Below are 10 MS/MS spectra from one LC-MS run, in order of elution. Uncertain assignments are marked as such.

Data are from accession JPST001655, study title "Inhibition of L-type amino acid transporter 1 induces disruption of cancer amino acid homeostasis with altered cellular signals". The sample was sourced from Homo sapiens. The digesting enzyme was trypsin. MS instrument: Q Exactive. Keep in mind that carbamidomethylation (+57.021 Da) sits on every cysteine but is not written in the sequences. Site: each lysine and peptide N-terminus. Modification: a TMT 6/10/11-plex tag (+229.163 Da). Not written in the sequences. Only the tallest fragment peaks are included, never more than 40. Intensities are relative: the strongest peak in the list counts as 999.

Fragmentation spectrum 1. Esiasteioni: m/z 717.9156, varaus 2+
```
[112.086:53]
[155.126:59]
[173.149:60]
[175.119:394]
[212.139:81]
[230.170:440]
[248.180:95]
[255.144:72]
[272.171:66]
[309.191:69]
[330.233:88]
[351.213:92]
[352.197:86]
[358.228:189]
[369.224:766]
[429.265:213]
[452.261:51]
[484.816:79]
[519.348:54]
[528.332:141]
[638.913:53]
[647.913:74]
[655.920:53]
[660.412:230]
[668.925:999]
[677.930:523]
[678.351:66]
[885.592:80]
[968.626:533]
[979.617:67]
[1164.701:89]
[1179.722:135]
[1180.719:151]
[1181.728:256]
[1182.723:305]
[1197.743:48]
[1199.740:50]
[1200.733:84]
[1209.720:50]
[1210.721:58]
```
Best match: QAVKT[+79.9663]PPR (confidence 99%)
Calculated monoisotopic mass: 1433.8161 Da; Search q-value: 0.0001; Protein's organism: Homo sapiens
Peak identities:
112.086	immonium R-NH3
175.119	y1+
230.170	whole tag
255.144	y2-NH3+
272.171	y2+
330.233	a1+
351.213	y3-H2O+
352.197	y3-NH3+
358.228	b1+
369.224	y3+
429.265	b2+
452.261	y4-H3PO4+
484.816	b5-H3PO4++
528.332	b3+
668.925	prec-H3PO4++
885.592	b4+
968.626	b5-H3PO4+
979.617	y7-H3PO4+

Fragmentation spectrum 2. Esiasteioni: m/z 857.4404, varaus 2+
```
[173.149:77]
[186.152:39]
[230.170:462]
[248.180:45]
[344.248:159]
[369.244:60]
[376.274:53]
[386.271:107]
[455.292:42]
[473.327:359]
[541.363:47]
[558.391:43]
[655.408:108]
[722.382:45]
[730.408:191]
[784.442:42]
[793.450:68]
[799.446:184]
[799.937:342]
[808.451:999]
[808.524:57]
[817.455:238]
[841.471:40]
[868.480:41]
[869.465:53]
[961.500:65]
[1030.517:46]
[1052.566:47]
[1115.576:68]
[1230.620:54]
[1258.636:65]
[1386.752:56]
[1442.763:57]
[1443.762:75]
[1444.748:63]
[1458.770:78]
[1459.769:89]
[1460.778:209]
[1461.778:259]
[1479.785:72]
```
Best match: RSLS[+79.9663]GSSPCPK (confidence 65%); alternatively RS[+79.9663]LSGSSPCPK (confidence 20%); alternatively RSLSGS[+79.9663]SPCPK (confidence 10%); alternatively RSLSGSS[+79.9663]PCPK (confidence 5%)
Protein's organism: Homo sapiens
Peak identities, taking the likeliest candidate:
230.170	whole tag
376.274	y1+
386.271	b1+
455.292	b2-H2O+
473.327	y2+
558.391	a3+
655.408	b4-H3PO4+
730.408	y4+
799.446	y5-H2O+
808.451	prec-H3PO4++
817.455	y5+
961.500	y7+
1030.517	y8-H3PO4+
1230.620	y10-H3PO4+

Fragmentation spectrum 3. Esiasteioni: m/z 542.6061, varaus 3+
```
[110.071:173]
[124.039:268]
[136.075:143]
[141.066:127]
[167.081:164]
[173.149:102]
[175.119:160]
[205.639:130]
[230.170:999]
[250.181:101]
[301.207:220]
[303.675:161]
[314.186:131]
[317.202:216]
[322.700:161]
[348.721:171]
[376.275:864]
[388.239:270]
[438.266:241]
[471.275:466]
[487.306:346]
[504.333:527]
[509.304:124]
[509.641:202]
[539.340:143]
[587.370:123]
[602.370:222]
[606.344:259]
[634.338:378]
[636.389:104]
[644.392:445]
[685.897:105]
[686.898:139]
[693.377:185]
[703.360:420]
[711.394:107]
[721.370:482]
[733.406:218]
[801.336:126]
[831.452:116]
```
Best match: SAT[+79.9663]YSVGM[+15.9949]QK (confidence 98%)
Calculated monoisotopic mass: 1624.7938 Da; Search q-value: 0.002
Peak identities:
136.075	immonium Y
230.170	whole tag
317.202	b1+
376.275	y1+
388.239	b2+
471.275	b3-H3PO4+
487.306	y2-NH3+
504.333	y2+
587.370	y3-CH4SO+
634.338	b4-H3PO4+
644.392	y4-CH4SO+
721.370	b5-H3PO4+
801.336	b5-H2O+

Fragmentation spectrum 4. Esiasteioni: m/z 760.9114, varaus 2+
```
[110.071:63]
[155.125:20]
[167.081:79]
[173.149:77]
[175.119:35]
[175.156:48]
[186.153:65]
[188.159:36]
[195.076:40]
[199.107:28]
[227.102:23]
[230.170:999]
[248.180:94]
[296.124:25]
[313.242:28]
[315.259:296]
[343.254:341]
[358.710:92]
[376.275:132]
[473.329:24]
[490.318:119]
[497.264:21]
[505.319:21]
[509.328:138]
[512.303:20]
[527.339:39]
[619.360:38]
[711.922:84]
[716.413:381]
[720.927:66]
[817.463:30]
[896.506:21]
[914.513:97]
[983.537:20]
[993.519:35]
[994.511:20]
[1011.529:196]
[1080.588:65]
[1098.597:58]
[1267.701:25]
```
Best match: LPS[+79.9663]PTPENK (confidence 99%)
Calculated monoisotopic mass: 1519.8053 Da; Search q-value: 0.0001; Protein's organism: Homo sapiens
Peak identities:
199.107	PT internal
227.102	PE internal
230.170	whole tag
315.259	a1+
343.254	b1+
358.710	y4++
376.275	y1+
490.318	y2+
509.328	b3-H3PO4+
619.360	y3+
711.922	prec-H3PO4++
716.413	y4+
817.463	y5+
896.506	y6-H2O+
914.513	y6+
983.537	y7-H3PO4+
1080.588	y8-H3PO4+

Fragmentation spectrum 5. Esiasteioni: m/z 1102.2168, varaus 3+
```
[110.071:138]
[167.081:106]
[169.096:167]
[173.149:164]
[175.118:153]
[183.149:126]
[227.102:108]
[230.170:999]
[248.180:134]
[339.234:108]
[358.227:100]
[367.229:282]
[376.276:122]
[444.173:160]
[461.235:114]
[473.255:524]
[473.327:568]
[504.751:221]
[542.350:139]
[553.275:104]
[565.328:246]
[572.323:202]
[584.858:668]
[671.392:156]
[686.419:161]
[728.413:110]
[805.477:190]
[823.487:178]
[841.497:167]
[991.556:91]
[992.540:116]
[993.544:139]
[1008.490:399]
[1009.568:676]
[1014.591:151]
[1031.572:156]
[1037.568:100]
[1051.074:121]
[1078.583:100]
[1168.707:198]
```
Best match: HPTPGSSDPLIQPSSPAVCPEPPSS[+79.9663]PK (confidence 85%)
Calculated monoisotopic mass: 3303.6252 Da; Protein's organism: Homo sapiens
Peak identities:
110.071	immonium H
230.170	whole tag
339.234	a1+
367.229	b1+
376.276	y1+
444.173	PGSSD internal
461.235	y6++
473.327	y2+
504.751	b8++
542.350	y3-H3PO4+
553.275	b9++
565.328	b3+
823.487	y6-H3PO4+
1008.490	b8+

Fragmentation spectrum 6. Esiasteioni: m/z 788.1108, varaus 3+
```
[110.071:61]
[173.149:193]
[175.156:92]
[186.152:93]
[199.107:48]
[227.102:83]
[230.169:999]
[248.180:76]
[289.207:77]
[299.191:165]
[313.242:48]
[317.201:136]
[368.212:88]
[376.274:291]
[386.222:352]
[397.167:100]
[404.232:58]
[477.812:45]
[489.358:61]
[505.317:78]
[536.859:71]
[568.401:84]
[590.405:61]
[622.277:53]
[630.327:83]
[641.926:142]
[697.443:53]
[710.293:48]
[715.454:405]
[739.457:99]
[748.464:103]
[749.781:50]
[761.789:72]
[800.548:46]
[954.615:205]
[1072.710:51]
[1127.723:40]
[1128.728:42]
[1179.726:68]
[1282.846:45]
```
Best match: SS[+79.9663]PEIQEPIKPLEK (confidence 90%); alternatively S[+79.9663]SPEIQEPIKPLEK (confidence 10%)
Calculated monoisotopic mass: 2361.3165 Da; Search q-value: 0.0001; Protein's organism: Homo sapiens
Peak identities, taking the likeliest candidate:
230.169	whole tag
289.207	a1+
317.201	b1+
376.274	y1+
386.222	b2-H3PO4+
505.317	y2+
536.859	y5++
568.401	PIK internal
641.926	y7++
697.443	y4-H2O+
710.293	b4+
715.454	y4+
1072.710	y5+
1282.846	y7+

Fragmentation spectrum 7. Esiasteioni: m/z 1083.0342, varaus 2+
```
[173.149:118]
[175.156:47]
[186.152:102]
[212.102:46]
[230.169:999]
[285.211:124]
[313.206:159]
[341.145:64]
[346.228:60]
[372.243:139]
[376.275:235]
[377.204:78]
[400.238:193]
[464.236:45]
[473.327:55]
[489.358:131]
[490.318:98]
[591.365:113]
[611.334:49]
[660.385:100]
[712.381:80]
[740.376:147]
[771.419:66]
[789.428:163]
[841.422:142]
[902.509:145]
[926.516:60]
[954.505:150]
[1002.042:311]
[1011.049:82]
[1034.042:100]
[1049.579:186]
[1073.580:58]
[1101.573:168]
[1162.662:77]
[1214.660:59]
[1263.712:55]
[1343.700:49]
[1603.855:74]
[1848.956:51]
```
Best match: M[+15.9949]SPNETLFLES[+79.9663]TNK (confidence 98%)
Calculated monoisotopic mass: 2164.0529 Da
Peak identities:
230.169	whole tag
341.145	PNE internal
376.275	y1+
377.204	b1+
400.238	b2-CH4SO+
464.236	b2+
490.318	y2+
591.365	y3+
611.334	b4-CH4SO+
660.385	y4-H3PO4+
740.376	b5-CH4SO+
789.428	y5-H3PO4+
841.422	b6-CH4SO+
902.509	y6-H3PO4+
954.505	b7-CH4SO+
1034.042	prec-H3PO4++
1049.579	y7-H3PO4+
1101.573	b8-CH4SO+
1162.662	y8-H3PO4+
1214.660	b9-CH4SO+
1263.712	y9-H3PO4+
1343.700	b10-CH4SO+
1603.855	y12-H3PO4+

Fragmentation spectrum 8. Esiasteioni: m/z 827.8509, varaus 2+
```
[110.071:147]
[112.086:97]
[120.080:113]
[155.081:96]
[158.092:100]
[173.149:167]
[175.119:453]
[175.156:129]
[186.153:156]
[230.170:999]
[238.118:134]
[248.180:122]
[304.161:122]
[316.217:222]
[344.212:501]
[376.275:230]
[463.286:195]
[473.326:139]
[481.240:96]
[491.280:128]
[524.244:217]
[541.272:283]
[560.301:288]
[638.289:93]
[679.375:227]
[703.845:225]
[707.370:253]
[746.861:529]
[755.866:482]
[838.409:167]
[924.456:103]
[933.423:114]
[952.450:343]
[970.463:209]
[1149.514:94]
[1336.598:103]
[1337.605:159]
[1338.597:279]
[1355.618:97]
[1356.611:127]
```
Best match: NFS[+79.9663]FMNPGM[+15.9949]ER (confidence 95%)
Calculated monoisotopic mass: 1653.6884 Da; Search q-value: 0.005; Protein's organism: Homo sapiens
Peak identities:
112.086	immonium R-NH3
120.080	immonium F
158.092	y1-NH3+
175.119	y1+
230.170	whole tag
304.161	y2+
316.217	a1+
344.212	b1+
463.286	a2+
491.280	b2+
541.272	y5-CH4SO+
560.301	b3-H3PO4+
707.370	b4-H3PO4+
838.409	b5-H3PO4+
933.423	y8-CH4SO+
952.450	b6-H3PO4+

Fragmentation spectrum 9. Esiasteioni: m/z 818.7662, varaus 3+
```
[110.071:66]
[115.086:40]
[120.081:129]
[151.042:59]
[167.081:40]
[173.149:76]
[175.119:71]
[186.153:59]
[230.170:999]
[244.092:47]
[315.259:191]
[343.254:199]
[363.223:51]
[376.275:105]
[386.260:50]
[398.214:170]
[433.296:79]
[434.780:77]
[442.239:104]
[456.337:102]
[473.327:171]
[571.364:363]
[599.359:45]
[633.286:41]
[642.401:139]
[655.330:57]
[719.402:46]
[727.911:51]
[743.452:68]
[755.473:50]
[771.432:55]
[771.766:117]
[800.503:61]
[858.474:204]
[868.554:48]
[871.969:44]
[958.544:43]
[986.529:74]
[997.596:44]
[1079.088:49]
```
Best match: ILDATDQESLELKPTS[+79.9663]R (confidence 50%); alternatively ILDATDQESLELKPT[+79.9663]SR (confidence 35%); alternatively ILDATDQES[+79.9663]LELKPTSR (confidence 10%)
Protein's organism: Homo sapiens
Peak identities, taking the likeliest candidate:
175.119	y1+
230.170	whole tag
315.259	a1+
343.254	b1+
442.239	y4-H3PO4+
456.337	b2+
571.364	b3+
642.401	b4+
743.452	b5+
858.474	b6+
958.544	a7+
986.529	b7+

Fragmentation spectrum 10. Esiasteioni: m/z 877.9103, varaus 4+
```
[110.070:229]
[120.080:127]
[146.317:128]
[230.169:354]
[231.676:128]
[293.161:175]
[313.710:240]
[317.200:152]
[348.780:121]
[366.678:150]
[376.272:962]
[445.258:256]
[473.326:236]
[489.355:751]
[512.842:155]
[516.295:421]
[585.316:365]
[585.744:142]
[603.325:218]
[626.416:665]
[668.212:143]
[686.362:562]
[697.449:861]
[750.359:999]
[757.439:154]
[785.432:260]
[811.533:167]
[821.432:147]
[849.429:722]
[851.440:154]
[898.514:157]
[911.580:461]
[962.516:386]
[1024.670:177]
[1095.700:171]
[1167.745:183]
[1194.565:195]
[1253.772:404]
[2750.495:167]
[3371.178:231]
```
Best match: SQASM[+15.9949]VINS[+79.9663]DT[+79.9663]DDEEEVSAALTLAHLK (confidence 90%); alternatively SQASM[+15.9949]VINS[+79.9663]DTDDEEEVS[+79.9663]AALTLAHLK (confidence 5%)
Calculated monoisotopic mass: 3507.6135 Da; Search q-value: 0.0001; Protein's organism: Homo sapiens
Peak identities, taking the likeliest candidate:
110.070	immonium H
230.169	whole tag
313.710	y3++
317.200	b1+
376.272	y1+
445.258	b2+
489.355	y2+
512.842	y7++
516.295	b3+
585.316	b4-H2O+
603.325	b4+
626.416	y3+
686.362	b5-CH4SO+
697.449	y4+
750.359	b5+
785.432	b6-CH4SO+
821.432	a6+
849.429	b6+
898.514	b7-CH4SO+
911.580	y6+
962.516	b7+
1024.670	y7+
1095.700	y8+
1253.772	y10+